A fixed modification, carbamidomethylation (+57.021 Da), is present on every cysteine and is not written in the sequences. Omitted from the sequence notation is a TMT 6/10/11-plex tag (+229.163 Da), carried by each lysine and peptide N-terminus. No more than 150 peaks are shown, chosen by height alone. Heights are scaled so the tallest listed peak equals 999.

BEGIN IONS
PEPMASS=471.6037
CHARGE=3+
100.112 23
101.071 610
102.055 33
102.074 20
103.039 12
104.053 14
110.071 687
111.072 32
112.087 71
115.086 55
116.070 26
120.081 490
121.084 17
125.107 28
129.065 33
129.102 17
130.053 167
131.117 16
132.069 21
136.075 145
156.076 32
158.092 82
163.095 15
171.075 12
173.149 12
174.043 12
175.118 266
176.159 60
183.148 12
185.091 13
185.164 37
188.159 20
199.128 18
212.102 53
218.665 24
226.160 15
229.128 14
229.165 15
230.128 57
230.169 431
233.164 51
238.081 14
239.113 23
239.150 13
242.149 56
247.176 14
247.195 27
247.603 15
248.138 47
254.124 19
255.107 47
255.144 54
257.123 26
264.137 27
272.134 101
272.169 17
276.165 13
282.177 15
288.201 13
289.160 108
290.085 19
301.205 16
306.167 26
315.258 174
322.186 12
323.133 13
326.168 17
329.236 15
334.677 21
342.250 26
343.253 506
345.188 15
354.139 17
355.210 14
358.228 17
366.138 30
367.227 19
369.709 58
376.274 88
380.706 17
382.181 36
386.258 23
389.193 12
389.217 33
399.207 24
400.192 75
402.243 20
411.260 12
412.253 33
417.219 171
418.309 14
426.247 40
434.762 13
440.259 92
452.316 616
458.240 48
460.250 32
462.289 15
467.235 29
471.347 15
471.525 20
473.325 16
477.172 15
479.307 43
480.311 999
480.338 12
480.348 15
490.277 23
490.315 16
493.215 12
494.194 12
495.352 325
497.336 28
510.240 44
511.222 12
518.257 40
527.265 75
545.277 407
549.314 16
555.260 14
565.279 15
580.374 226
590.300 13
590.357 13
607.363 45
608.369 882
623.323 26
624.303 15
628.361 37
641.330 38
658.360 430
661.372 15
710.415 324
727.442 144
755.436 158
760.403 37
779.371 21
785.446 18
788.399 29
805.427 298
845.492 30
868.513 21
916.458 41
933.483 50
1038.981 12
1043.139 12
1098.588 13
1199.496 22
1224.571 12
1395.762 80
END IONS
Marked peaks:
- 175.118: y1 +R
- 289.160: y2 +N
- 417.219: y3 +Q
- 545.277: y4 +Q
- 658.360: y5 +L
- 805.427: y6 +F
- 933.483: y7 +Q
- 343.253: b1 +L
- 480.311: b2 +H
- 608.369: b3 +Q
- 755.436: b4 +F
- 868.513: b5 +L
- 434.762: b5²⁺
- 158.092: y1-NH3
- 272.134: y2-NH3
- 399.207: y3-H2O
- 400.192: y3-NH3
- 641.330: y5-NH3
- 788.399: y6-NH3
- 916.458: y7-NH3
- 527.265: y8-NH3²⁺
- 590.357: b3-H2O
- 369.709: b4-NH3²⁺
- 426.247: b5-NH3²⁺
- 490.277: b6-NH3²⁺
- 315.258: a1
- 452.316: a2
- 580.374: a3
- 727.442: a4
- 229.128: int. QQ-CO
- 242.149: int. LQ
- 257.123: int. QQ
- 389.217: int. QFL
- 101.071: Q immonium
- 110.071: H immonium
- 112.087: R-NH3 immonium
- 120.081: F immonium
- 230.169: tag ion
- 102.074: Q immonium+i
- 121.084: F immonium+i
Suggested sequence: LHQFLQQNR, 99%
Mods: only the fixed ones; Precursor mass error: +0.4 ppm; Explained intensity: 70%; Bonds covered: 8 of 8; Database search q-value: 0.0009; Protein match: RNA helicase (NEMVEDRAFT_v1g121518, A7SKC5); Organism: Nematostella vectensis; Precursor neutral mass: 1411.789 Da; Order taken from the database: none

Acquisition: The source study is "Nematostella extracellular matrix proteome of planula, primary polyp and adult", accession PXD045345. The material is from Nematostella vectensis. Sample conditions: material: decellularized mesoglea (extracellular matrix). The proteins had been digested by trypsin. Analysis was carried out on Q Exactive.